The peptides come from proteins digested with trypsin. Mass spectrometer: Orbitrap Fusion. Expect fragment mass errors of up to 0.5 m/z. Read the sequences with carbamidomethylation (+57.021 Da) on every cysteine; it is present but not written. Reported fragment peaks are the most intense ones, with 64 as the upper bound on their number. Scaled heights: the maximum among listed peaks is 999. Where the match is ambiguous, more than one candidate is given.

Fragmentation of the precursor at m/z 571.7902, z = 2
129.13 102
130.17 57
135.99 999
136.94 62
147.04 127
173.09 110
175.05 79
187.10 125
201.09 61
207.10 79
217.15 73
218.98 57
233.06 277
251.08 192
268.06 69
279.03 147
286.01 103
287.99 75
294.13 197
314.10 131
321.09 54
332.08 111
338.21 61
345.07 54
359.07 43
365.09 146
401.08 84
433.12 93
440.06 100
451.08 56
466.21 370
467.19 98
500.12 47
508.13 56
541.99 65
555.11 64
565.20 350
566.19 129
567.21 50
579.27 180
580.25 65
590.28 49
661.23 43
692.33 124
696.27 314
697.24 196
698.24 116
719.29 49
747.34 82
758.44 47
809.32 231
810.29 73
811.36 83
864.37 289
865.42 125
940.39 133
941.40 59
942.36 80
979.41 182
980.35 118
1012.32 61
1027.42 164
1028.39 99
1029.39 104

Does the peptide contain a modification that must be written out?
No, there is none to report.

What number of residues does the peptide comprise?
Length: 10 residues.

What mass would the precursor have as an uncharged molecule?
With 1.00728 as the proton mass, (m/z − 1.00728) × 2 = 1141.566 Da.

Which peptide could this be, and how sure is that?
1. YDGDLITAFK (confidence 0.99)

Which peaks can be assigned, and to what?
y4+ (466.21), y8+ (864.37), y2+ (294.13), a2+ (251.08), y9+ (979.41), y5+ (579.27), b2+ (279.03), y3+ (365.09), y1+ (147.04), y8+ iso1 (865.42), y6+ (692.33), y9+ iso1 (980.35), y1-H2O+ (129.13), y4+ iso1 (467.19), b4-H2O+ (433.12), y5+ iso1 (580.25), b4+ (451.08)

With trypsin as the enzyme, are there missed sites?
Count: 0.